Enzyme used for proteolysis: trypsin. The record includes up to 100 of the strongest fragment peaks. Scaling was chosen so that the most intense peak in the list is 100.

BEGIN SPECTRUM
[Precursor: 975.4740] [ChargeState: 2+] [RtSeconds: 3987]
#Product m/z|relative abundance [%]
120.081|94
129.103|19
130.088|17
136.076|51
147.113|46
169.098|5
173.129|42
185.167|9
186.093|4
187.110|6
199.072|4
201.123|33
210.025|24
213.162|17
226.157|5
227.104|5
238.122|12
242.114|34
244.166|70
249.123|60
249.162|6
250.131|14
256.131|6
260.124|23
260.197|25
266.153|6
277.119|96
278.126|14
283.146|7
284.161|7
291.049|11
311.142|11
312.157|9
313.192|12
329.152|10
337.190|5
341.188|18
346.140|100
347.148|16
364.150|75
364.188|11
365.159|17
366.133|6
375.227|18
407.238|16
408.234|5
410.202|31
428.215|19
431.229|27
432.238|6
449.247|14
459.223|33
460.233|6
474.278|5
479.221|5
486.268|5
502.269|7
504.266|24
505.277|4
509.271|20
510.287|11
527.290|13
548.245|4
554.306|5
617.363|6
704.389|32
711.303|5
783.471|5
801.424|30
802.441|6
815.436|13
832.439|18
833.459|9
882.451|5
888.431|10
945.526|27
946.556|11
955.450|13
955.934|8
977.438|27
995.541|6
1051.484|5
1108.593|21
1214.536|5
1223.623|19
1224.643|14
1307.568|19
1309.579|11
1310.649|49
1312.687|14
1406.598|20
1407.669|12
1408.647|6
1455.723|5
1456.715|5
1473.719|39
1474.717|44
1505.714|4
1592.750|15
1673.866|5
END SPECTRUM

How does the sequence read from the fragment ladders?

A neutral mass of 1948.933 Da follows from the precursor at m/z 975.4740 with charge 2+.

The y series goes from the C-terminus, and its starting value is water plus a proton (19.018):
y1 147.113: +128.095 = K
y2 260.197: +113.084 = L/I
y3 375.227: +115.030 = D
y4 504.266: +129.039 = E
y6 704.389: +200.123 = tentatively L/I + S, or T + V, order unknown
y7 832.439: +128.050 = Q
y8 945.526: +113.087 = L/I
y9 1108.593: +163.067 = Y
y10 1223.623: +115.030 = D
y11 1310.649: +87.026 = S
y12 1473.719: +163.070 = Y
Final y -> MH+: 476.22 = a gap that this step does not resolve

Reading from the N-terminal end, the b series starts at a proton (1.007):
b2 277.119: +276.112 = tentatively E + F, order unknown
b3 364.150: +87.031 = S

Between the cleavages of b 364.150 and y 1473.719, by the precursor mass: 113.08 = L/I

That gives [276.112 Da]SLYSDYLQ[200.123 Da]EDLK; these steps do not settle the rest. Any L could be I.

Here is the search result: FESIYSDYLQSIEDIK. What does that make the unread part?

FE accounts for the 276.112 gap (calc. 276.111).
SI accounts for the 200.123 gap (calc. 200.116).
Total: 1948.931 Da calculated, 1948.933 Da from the precursor.

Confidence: confident
Assigned peaks: 120.08 is imm. F; 129.10 is y1-H2O; 130.09 is y1-NH3; 136.08 is imm. Y; 147.11 is y1; 173.13 is SI-CO internal; 201.12 is SI internal; 249.12 is a2; 260.20 is y2; 277.12 is b2; 346.14 is b3-H2O; 364.15 is b3; 364.19 is SIY internal; 366.13 is YSD internal; 375.23 is y3; 459.22 is b4-H2O; 504.27 is y4; 704.39 is y6; 832.44 is y7; 945.53 is y8; 1108.59 is y9; 1223.62 is y10; 1310.65 is y11; 1455.72 is y12-H2O; 1456.72 is y12-H2O M+1; 1473.72 is y12; 1474.72 is y12 M+1